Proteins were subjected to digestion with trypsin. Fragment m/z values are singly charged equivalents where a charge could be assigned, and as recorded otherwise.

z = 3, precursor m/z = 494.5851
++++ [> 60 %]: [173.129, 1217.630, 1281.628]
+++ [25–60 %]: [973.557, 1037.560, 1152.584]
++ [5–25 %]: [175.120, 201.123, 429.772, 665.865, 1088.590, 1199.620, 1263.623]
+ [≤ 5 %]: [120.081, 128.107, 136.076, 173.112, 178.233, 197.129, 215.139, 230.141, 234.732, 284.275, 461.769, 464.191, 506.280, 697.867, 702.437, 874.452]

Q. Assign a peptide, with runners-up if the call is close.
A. SLEDDRLFM(ox)IAR
Chance of being right: 99%
Other candidates: n/a

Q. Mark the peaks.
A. 120.08 -> immonium F, 173.13 -> a2, 175.12 -> y1, 201.12 -> b2, 429.77 -> y7-CH4SO++, 461.77 -> y7++, 506.28 -> y4, 665.87 -> y11-CH4SO++, 697.87 -> y11++, 973.56 -> y8-CH4SO, 1037.56 -> y8, 1088.59 -> y9-CH4SO, 1152.58 -> y9, 1217.63 -> y10-CH4SO, 1263.62 -> y10-H2O, 1281.63 -> y10